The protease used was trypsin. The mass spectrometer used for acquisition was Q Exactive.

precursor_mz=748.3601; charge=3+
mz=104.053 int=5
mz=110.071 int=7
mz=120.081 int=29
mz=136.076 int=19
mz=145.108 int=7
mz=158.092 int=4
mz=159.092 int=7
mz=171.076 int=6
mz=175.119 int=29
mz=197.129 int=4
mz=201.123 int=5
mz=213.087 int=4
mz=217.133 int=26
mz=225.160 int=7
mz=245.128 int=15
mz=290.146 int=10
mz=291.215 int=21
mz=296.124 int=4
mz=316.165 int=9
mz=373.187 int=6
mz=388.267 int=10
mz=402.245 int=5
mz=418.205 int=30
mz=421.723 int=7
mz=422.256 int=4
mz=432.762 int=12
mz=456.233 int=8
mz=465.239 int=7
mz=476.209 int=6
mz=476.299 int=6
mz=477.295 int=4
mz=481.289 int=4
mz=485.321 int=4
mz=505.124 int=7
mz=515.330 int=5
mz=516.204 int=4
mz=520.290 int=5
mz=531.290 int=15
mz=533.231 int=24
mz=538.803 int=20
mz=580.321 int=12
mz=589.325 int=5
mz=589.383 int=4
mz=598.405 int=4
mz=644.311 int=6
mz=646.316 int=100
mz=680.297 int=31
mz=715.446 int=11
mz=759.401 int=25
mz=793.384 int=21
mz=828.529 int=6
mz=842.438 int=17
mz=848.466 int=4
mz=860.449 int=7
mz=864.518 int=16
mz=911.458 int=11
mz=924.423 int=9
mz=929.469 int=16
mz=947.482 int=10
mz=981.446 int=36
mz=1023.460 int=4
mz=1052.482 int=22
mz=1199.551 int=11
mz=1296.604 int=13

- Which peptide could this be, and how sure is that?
  [iTRAQ4plex]-SADLDITSPFAGMLFGGEDR (confidence 99%)

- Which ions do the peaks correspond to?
  b5+ 646.316 | y9+ 981.446 | y6+ 680.297 | b3+ 418.205 | imm F 120.081 | y1+ 175.119 | PF-CO internal 217.133 | b6+ 759.401 | y5+ 533.231 | y10+ 1052.482 | y7+ 793.384 | b7-H2O+ 842.438 | b8-H2O+ 929.469 | PF internal 245.128 | b4+ 531.290 | y12+ 1296.604 | y11+ 1199.551 | b8+ 947.482 | y2+ 290.146 | PFA internal 316.165 | y8+ 924.423 | b7+ 860.449 | whole tag 145.108 | PFAG internal 373.187 | y4+ 476.209 | imm M 104.053 | y5-NH3+ 516.204 | y1-NH3+ 158.092

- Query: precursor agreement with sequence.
  The deviation from the calculated m/z of 748.3639 is -5.0 ppm.

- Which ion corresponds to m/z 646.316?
  m/z 646.316: b5+, the first 5 residues (SADLD), charge 1+.

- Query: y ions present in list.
  y1, y2, y4, y5, y6, y7, y8, y9, y10, y11 and y12.